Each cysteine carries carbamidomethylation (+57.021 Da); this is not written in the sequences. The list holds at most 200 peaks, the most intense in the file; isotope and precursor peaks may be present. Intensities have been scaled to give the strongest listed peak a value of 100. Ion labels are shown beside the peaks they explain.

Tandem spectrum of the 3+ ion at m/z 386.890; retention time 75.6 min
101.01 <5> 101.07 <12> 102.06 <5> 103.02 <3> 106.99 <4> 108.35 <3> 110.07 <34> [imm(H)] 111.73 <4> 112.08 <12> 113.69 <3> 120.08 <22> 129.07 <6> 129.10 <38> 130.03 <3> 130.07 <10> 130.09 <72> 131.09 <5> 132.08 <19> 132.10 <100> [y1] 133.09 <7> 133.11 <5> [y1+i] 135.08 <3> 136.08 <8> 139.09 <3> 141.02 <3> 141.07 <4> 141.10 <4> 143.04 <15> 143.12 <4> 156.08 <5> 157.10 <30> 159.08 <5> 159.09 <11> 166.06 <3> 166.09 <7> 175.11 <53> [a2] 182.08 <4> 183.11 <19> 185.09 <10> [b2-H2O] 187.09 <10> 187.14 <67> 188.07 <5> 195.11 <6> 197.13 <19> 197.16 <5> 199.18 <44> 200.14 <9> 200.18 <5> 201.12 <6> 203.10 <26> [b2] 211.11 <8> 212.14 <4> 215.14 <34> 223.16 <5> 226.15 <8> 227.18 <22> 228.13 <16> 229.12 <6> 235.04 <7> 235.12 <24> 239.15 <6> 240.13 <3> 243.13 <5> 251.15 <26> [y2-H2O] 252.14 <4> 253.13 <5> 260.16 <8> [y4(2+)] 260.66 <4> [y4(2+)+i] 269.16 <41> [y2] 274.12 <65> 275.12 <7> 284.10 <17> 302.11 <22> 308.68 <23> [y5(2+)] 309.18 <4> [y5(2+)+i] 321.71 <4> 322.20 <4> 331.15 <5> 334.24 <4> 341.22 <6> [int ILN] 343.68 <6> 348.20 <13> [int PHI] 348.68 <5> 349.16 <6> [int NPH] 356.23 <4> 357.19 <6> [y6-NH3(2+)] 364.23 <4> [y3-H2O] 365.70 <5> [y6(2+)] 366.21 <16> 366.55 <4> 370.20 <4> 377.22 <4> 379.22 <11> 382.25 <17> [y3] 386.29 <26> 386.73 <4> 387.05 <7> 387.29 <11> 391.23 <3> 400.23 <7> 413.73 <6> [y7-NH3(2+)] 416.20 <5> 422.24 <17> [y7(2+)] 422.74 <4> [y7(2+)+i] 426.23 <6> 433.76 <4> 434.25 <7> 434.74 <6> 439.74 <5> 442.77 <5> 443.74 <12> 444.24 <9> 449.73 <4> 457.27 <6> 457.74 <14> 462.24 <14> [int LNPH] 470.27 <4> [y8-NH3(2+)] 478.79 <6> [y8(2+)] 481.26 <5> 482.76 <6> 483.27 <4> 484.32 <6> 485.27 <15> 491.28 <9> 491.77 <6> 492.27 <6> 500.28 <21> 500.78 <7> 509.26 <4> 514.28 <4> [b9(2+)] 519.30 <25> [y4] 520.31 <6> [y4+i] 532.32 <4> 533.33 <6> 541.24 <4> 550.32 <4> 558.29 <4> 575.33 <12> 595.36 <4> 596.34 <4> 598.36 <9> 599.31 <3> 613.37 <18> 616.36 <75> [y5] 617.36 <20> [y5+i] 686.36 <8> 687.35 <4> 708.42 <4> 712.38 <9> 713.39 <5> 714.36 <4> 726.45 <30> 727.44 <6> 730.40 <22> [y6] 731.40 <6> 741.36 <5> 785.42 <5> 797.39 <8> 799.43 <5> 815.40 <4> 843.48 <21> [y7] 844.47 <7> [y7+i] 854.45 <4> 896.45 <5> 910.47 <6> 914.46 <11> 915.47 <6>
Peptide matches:
* TTILNPHIHL: 99%
Modified residues: none
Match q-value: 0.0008
Precursor neutral mass: 1157.648 Da
Peptide ends: one end was not made by the enzyme
Order not shown by the fragments: none

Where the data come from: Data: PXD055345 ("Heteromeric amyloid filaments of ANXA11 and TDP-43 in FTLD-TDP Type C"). The specimen is from Homo sapiens. Conditions of this sample: material: prefrontal cortex, sarkosyl-insoluble filament extract; clinical group: FTLD-TDP type C; extract: sarkosyl-insoluble, chymotrypsin digest; fraction: 4. Proteins were subjected to digestion with chymotrypsin. For these measurements the instrument was Q Exactive Plus and fragmentation was done by HCD.